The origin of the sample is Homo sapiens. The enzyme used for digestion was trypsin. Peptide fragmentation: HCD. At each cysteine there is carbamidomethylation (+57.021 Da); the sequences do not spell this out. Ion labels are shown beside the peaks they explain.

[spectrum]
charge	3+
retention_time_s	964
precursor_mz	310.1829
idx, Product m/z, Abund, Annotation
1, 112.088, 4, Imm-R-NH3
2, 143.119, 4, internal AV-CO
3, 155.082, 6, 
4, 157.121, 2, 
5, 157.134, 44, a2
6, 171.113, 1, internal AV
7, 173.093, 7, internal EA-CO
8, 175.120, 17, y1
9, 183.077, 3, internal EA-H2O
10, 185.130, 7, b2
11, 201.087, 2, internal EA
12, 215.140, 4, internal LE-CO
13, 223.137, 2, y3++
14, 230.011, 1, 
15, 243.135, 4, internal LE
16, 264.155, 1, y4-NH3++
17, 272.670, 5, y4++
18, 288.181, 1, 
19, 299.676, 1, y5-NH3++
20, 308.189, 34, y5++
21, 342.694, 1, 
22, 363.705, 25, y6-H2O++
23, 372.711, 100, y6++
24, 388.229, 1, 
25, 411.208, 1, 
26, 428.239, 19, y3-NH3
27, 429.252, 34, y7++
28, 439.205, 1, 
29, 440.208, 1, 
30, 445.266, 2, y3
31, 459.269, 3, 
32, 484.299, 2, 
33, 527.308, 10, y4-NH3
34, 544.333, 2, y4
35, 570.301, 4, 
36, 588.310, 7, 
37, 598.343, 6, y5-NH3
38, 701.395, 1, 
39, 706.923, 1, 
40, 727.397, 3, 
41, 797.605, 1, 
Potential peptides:
1. ALEAVNRR, 0.99
Theoretical neutral mass: 927.5250 Da; Explained intensity: 90%; Taxon: Homo sapiens; Measured neutral mass: 927.527 Da; Stretches of unproven order: N6-R7